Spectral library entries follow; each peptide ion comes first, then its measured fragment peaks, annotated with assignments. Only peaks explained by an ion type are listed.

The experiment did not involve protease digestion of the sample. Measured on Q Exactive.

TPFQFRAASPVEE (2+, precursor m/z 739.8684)
148.061 19 y1
169.134 23 int. PV-CO
171.113 25 a2
185.093 5 int. SP
197.129 20 int. PV
199.108 21 b2
201.124 4 int. VE-CO
217.134 3 int. PF-CO
229.118 4 int. VE
245.129 6 int. PF
259.093 87 y2-H2O
276.135 4 int. FQ
277.103 19 y2
326.171 21 int. PVE
328.166 6 b3-H2O
346.176 7 b3
373.186 4 int. PFQ
473.224 36 y4
494.753 29 b9-H2O 2+
503.759 13 b9 2+
543.282 5 b10-H2O 2+
552.286 19 b10 2+
560.257 7 y5
601.819 14 b11 2+
666.340 6 b12 2+
676.358 5 int. PFQFR
777.406 6 b6
858.435 16 y8
891.486 6 a8
919.480 24 b8
978.515 20 a9
988.496 29 b9-H2O
1005.502 25 y9
1006.511 100 b9
1133.569 22 y10
1174.638 57 a11
1202.637 46 b11
1280.634 28 y11
1331.680 6 b12
Conf.: near certain, 99%

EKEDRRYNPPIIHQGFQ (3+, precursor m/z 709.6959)
147.077 43 y1
186.088 9 int. QG
266.125 10 int. HQ
294.145 18 y2
333.156 19 y3-H2O
461.215 16 y4-H2O
479.225 16 y4
502.214 10 b4
546.265 13 b8 2+
616.287 12 y5
643.321 4 b10 2+
691.353 12 b11-NH3 2+
699.861 42 b11 2+
703.691 20 precursor-H2O 3+
704.025 48 precursor-NH3 3+
747.395 17 b12-H2O 2+
756.403 100 b12 2+
813.439 10 y13 2+
815.927 20 b13-H2O 2+
824.931 99 b13 2+
888.955 16 b14 2+
917.472 17 b15 2+
991.008 9 b16 2+
1036.558 9 y9
Conf.: near certain, 99%

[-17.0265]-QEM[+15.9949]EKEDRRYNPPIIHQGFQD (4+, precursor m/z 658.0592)
186.088 10 int. QG
244.093 25 y2-H2O
245.077 87 y2-NH3
262.104 10 y2
266.125 16 int. HQ
323.146 9 int. HQG
333.156 13 int. QGF
388.119 13 b3
392.146 10 y3-NH3
493.550 16 b11 3+
525.901 23 b12 3+
558.252 9 b13 3+
595.946 9 b14 3+
653.803 26 precursor-NH3 4+
679.327 25 b16 3+
722.013 27 b17 3+
731.310 9 y6
739.819 19 b11 2+
741.021 77 b18 3+
790.045 26 b19 3+
825.324 12 b7-CH4SO
827.373 9 y7-NH3
889.326 25 b7
893.415 48 b14 2+
941.453 11 b15-NH3 2+
949.959 100 b15 2+
1018.485 49 b16 2+
Conf.: near certain, 99%

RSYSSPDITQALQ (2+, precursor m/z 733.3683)
147.077 53 y1
200.103 3 int. QA
212.103 5 int. TQ-H2O
230.114 18 int. TQ
243.134 5 y2-NH3
260.161 29 y2
282.108 4 int. SPD-H2O
300.119 3 int. SPD
301.151 13 int. TQA
313.187 4 y3-H2O
326.171 3 int. PDI
331.198 4 y3
397.178 3 b7 2+
407.204 3 b3
414.235 4 int. ITQA
453.720 9 b8 2+
494.236 6 b4
495.239 30 b9-H2O 2+
504.244 19 b9 2+
553.274 4 a5
555.277 3 int. PDITQ
559.268 8 b10-H2O 2+
563.259 4 b5-H2O
568.273 4 b10 2+
581.268 25 b5
594.787 7 b11-H2O 2+
603.792 24 b11 2+
775.338 2 b7-H2O
793.348 100 b7
878.440 2 a8
906.432 49 b8
979.490 6 a9
989.470 18 b9-H2O
1007.480 24 b9
1107.544 13 a10
1118.516 2 b10-NH3
1135.540 28 b10
1178.581 38 a11
1189.546 4 b11-NH3
1206.577 56 b11
1291.667 31 a12
1319.661 28 b12
Conf.: near certain, 99%

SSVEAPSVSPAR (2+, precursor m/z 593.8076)
141.102 2 int. AP-CO
147.077 5 a2
169.098 2 int. AP
173.092 2 int. EA-CO
175.072 4 b2
175.119 2 y1
201.088 2 int. EA
201.124 4 int. VE-CO
229.119 9 int. VE
246.145 2 a3
256.129 14 b3-H2O
274.140 6 b3
300.156 6 int. VEA
326.183 2 y3-NH3
343.210 2 y3
357.201 7 y7 2+
385.172 2 b4-H2O
403.183 5 b4
430.240 7 y4
456.208 4 b5-H2O
616.341 9 y6
696.365 8 y7-NH3
713.395 100 y7
784.432 31 y8
895.457 4 y9-H2O
913.474 29 y9
1012.540 2 y10
Conf.: near certain, 99%